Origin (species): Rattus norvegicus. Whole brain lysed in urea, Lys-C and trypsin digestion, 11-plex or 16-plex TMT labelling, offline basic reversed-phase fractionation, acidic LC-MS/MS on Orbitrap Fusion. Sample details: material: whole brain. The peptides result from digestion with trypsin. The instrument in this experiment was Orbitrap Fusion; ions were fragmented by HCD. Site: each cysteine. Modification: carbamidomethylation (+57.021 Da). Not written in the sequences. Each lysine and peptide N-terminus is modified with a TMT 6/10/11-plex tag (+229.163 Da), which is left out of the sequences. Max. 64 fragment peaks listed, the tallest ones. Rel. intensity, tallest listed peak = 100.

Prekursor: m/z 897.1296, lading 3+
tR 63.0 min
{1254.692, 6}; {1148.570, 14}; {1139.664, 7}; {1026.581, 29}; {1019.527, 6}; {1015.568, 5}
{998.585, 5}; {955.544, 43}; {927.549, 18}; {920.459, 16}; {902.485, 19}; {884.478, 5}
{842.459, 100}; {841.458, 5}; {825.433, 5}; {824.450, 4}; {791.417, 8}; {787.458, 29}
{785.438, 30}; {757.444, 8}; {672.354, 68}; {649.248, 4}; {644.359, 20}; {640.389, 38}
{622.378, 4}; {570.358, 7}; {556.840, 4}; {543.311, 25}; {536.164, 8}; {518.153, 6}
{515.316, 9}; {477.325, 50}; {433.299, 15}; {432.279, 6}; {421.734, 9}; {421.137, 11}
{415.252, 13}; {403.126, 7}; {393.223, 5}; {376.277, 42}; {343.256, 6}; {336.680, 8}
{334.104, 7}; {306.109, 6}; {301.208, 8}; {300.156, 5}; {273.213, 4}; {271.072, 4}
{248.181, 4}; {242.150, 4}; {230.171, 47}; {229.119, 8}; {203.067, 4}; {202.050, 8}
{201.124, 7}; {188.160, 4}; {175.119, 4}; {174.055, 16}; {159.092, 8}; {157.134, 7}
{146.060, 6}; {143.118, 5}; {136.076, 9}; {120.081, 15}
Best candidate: IFGEDEVELMNWLNEAHGK (prob. 0.99)
Mods: only the fixed ones | Calculated mass: 2688.3623 Da | Explained intensity: 21% | Backbone bonds with an ion: 9 of 18 | Observed mass: 2688.367 Da
Identified fragments:
376.277,y1
433.299,y2
570.358,y3
884.478,y6
343.256,b1
791.417,b5
920.459,b6
1019.527,b7
1148.570,b8
120.081,imm F
159.092,imm W
230.171,tag ion